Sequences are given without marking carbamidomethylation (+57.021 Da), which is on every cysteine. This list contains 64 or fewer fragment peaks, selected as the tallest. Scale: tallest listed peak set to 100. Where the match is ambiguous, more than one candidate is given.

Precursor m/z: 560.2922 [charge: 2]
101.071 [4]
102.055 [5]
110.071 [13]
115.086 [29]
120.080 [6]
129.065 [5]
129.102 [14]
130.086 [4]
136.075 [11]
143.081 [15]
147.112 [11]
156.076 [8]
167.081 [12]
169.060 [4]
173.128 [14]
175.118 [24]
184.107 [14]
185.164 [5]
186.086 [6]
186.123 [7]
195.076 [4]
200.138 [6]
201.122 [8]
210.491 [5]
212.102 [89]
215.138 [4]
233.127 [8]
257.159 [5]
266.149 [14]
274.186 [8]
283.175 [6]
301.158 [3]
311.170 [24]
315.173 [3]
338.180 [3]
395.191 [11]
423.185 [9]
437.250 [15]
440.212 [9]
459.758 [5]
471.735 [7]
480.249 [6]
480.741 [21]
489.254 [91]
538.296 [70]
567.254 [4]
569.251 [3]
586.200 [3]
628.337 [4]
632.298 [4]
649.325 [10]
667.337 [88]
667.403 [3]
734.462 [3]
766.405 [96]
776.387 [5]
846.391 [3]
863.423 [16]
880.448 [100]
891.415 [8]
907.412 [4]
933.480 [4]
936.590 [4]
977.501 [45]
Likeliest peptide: AAPNVETYVR - 99%
Modified residues: none | Bonds covered: 8 of 9 | Specificity: one end was not made by the enzyme | Stretches of unproven order: none
Fragment assignments: {"102.055": "immonium E", "115.086": "a2", "136.075": "immonium Y", "143.081": "b2", "175.118": "y1", "184.107": "internal PN-CO", "212.102": "internal PN", "257.159": "y2-NH3", "274.186": "y2", "311.170": "internal PNV", "437.250": "y3", "440.212": "internal PNVE", "480.249": "y8-H2O 2+", "480.741": "y8-NH3 2+", "489.254": "y8 2+", "538.296": "y4", "649.325": "y5-H2O", "667.337": "y5", "766.405": "y6", "846.391": "b8", "863.423": "y7-NH3", "880.448": "y7", "977.501": "y8"}

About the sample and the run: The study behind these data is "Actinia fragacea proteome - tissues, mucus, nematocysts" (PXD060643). Organism: Actinia fragacea. Conditions of this sample: extract: SDT buffer protein extract, trypsin digest. Protease used: trypsin. MS instrument: Q Exactive HF | fragmentation: HCD.